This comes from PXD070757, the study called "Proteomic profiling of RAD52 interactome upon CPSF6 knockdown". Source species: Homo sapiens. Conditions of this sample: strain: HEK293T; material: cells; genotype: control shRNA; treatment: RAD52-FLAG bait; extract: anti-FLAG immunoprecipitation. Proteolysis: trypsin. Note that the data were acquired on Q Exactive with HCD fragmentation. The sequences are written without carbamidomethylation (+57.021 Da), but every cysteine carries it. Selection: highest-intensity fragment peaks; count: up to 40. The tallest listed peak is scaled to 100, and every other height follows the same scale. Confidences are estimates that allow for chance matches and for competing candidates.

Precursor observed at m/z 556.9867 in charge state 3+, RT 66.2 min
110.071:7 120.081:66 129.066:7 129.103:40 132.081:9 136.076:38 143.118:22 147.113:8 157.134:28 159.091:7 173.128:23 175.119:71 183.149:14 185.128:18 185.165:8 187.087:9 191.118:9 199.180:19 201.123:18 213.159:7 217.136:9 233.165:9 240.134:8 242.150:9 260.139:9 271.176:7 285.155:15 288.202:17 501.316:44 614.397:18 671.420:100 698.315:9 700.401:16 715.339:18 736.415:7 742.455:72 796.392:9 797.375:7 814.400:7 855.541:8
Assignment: [+43.0058]-QATKDAGVIAGLNVLR
Conf.: about even
Alternatives: QATK[+43.0058]DAGVIAGLNVLR [less likely]
Observed mass: 1667.938 Da
Annotated peaks, taking the likeliest candidate: 671.420: y6, 742.455: y7, 175.119: y1, 501.316: y4, 157.134: internal IA-CO, 614.397: y5, 715.339: b7, 185.128: internal IA, 288.202: y2, 285.155: internal GLN, 698.315: b7-NH3, 242.150: internal IAG, 796.392: b8-H2O, 185.165: internal VI-CO, 855.541: y8, 797.375: b8-NH3, 129.066: internal AG, 271.176: y2-NH3, 814.400: b8, 213.159: internal VI